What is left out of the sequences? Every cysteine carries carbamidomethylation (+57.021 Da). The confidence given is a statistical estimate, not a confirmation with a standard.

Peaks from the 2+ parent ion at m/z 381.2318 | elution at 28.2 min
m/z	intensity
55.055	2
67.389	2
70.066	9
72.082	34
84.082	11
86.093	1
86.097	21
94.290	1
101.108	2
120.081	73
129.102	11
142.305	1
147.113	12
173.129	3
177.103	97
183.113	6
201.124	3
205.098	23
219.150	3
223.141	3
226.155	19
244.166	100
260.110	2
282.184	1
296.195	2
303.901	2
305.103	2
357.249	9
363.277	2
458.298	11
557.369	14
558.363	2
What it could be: {"GFVTLPK": "confident, 99%"}
Mods: none
Elemental formula: C37H60N8O9
Theoretical neutral mass: 760.4483 Da
Error: +0.9 ppm
Bond coverage: 5 of 6
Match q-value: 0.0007
Measured neutral mass: 760.449 Da
Fragment ions: immonium P = 70.066, immonium V = 72.082, immonium K-NH3 = 84.082, immonium L/I = 86.097, immonium K = 101.108, immonium F = 120.081, y1-H2O = 129.102, y1 = 147.113, VT-CO internal = 173.129, a2 = 177.103, VT-H2O internal = 183.113, VT internal = 201.124, b2 = 205.098, y2-H2O = 226.155, y2 = 244.166, y3 = 357.249, y4 = 458.298, y5 = 557.369

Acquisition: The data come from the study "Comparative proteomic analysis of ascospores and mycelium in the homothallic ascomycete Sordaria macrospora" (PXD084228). Organism of origin: Sordaria macrospora. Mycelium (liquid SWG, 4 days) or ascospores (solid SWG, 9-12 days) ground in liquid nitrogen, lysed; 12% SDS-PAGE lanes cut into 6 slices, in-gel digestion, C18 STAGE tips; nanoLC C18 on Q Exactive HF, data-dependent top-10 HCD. Experimental condition: genotype: wild type; medium: SWG medium. The digest was prepared with trypsin. Precursors were fragmented using HCD; instrument: Q Exactive HF.